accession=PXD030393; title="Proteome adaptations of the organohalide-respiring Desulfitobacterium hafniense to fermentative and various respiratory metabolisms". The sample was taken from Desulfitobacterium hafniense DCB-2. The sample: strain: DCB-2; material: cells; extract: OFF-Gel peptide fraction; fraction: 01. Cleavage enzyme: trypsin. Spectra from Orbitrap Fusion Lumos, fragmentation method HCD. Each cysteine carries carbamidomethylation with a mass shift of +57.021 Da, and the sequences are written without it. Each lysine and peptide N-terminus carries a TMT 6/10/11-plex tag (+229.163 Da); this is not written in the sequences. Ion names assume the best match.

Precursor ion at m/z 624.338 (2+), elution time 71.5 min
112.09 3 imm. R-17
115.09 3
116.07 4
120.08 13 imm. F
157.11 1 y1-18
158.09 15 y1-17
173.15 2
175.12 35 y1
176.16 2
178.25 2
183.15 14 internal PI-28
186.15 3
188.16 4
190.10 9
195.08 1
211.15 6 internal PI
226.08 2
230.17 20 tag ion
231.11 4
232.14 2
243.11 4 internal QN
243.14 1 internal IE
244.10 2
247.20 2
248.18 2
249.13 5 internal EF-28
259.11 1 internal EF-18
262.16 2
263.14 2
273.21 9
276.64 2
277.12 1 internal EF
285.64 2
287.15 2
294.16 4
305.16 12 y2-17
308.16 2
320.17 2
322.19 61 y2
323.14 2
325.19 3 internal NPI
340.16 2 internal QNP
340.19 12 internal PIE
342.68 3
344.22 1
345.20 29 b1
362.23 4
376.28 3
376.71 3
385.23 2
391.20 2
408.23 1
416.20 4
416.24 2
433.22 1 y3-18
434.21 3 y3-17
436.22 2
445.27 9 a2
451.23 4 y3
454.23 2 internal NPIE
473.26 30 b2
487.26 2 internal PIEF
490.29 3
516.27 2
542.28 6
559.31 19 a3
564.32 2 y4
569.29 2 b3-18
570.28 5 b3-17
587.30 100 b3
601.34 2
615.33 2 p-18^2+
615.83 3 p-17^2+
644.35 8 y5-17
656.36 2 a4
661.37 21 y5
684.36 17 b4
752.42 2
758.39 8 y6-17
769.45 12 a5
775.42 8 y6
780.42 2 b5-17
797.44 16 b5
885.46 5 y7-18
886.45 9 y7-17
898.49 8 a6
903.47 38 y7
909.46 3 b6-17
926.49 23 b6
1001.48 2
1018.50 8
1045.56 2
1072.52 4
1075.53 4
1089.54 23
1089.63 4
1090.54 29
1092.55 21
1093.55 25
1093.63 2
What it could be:
* DQNPIEFR [99%]
Monoisotopic mass: 1246.6509 Da | Share of listed intensity explained: 72% | Cleavages seen: 7 of 7 | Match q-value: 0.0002 | Species: Desulfitobacterium hafniense | Stretches of unproven order: none